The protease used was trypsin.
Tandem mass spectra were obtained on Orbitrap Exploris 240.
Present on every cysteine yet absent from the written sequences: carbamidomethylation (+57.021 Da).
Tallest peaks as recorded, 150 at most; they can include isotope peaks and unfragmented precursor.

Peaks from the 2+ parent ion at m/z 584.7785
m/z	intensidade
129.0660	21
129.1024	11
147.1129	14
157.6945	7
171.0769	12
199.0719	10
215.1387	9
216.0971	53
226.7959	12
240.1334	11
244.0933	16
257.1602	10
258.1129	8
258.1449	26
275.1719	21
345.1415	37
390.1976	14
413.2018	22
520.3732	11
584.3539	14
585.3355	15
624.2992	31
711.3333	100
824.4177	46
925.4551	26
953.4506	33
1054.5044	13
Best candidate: TNELSSFDQK (prob. 0.99)
Modifications: none; Mass error: +1.4 ppm; Matched intensity: 70%; Cleavages seen: 7 of 9; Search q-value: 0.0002; Observed mass: 1167.542 Da
Annotated peaks: y1-H2O = 129.1024, y1 = 147.1129, b2-NH3 = 199.0719, b2 = 216.0971, internal NE = 244.0933, y2-H2O = 257.1602, y2-NH3 = 258.1449, y2 = 275.1719, b3 = 345.1415, y3 = 390.1976, y5 = 624.2992, y6 = 711.3333, y7 = 824.4177, y8 = 953.4506